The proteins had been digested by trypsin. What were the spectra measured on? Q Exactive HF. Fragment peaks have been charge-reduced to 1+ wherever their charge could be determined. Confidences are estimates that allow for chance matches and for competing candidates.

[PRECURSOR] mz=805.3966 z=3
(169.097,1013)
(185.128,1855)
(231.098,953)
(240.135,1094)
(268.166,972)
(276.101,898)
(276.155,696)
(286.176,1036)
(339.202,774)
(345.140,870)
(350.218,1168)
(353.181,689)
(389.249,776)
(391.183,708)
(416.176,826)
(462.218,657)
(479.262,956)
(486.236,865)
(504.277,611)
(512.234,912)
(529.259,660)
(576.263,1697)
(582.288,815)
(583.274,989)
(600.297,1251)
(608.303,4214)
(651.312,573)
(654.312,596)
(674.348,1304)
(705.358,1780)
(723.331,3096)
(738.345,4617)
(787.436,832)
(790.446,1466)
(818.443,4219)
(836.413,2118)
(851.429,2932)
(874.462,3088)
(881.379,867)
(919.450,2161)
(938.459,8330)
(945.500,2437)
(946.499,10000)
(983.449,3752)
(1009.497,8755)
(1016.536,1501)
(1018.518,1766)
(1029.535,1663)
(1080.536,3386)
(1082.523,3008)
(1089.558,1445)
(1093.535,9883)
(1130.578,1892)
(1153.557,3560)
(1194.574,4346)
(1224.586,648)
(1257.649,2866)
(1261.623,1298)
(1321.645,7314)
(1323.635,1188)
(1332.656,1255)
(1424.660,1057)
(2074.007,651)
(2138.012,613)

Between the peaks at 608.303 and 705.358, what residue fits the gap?
Observed 97.055, residue mass 97.053, matched to proline (P).

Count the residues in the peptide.
Its length is 21 residues.

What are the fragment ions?
b8 (946.499), b9 (1093.535), y12 (1321.645), b7 (818.443), b5 (608.303), y8 (983.449), y10 (1153.557), y6 (723.331), y9 (1082.523), y12-CH4SO (1257.649), y8-CH4SO (919.450), y7 (836.413), b6 (705.358), y9-CH4SO (1018.518), y5 (576.263), b9-CH4SO (1029.535), a7 (790.446), y10-CH4SO (1089.558), b11 (1261.623), b12 (1332.656), b3 (350.218), b4++ (240.135), internal-PA (169.097), b4 (479.262), internal-QM[Oxidation] (276.101), internal-PIQM[Oxidation] (486.236), internal-PIQ (339.202), y3 (391.183), y2 (276.155), b6++ (353.181), y4 (462.218), y11 (1224.586), y19-CH4SO (2138.012)

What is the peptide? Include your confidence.
1. VIHEEPIQM[Oxidation]PAAVM[Oxidation]LFNADEK | 99%

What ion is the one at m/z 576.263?
The annotation at m/z 576.263 is y5, which stands for the last 5 residues (NADEK), charge 1+.

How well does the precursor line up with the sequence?
The error is +0.9 ppm, given a calculated m/z of 805.3959.

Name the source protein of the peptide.
Uncharacterized protein (NVIE_011680, A0A060HJI1), residues 168 to 188.